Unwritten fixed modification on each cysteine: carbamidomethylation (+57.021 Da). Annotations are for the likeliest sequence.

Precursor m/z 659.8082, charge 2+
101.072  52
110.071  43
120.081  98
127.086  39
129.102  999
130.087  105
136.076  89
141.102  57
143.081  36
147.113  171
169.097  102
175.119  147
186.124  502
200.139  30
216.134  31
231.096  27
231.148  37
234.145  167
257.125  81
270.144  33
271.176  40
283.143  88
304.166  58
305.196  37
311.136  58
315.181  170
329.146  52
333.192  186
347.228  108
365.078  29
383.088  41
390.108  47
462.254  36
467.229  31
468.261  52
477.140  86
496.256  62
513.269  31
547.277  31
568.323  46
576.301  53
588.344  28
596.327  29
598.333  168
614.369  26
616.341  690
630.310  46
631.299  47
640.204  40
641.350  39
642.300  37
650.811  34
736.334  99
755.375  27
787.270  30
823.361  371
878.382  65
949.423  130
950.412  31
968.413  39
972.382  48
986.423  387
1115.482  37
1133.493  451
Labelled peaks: [(147.113, "y1 +K"), (234.145, "y2 +S"), (347.228, "y3 +L"), (462.254, "y4 +D"), (576.301, "y5 +N"), (736.334, "y6 +C"), (823.361, "y7 +S"), (986.423, "y8 +Y"), (1133.493, "y9 +F"), (631.299, "y10 2+ +K"), (186.124, "b2 +GK"), (333.192, "b3 +F"), (496.256, "b4 +Y"), (972.382, "b8"), (129.102, "y1-H2O"), (130.087, "y1-NH3"), (216.134, "y2-H2O"), (968.413, "y8-H2O"), (1115.482, "y9-H2O"), (169.097, "b2-NH3"), (315.181, "b3-H2O"), (283.143, "b5-H2O 2+"), (305.196, "a3"), (468.261, "a4"), (311.136, "internal FY"), (390.108, "internal CND"), (477.140, "internal SCND"), (120.081, "F immonium"), (136.076, "Y immonium")]
First choice: GKFYSCNDLSK (99%)
Monoisotopic mass: 1317.6023 Da | Precursor error: -0.4 ppm | Bonds covered: 10 of 10 | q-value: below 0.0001 | From protein: Voltage-dependent L-type calcium channel subunit alpha-1S (Cacna1s, Q02789) | Residues: 952-962 | Taxon: Mus musculus | Order not shown by the fragments: none

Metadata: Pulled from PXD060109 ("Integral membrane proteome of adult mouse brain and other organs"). Source organism: Mus musculus. Protease used: trypsin.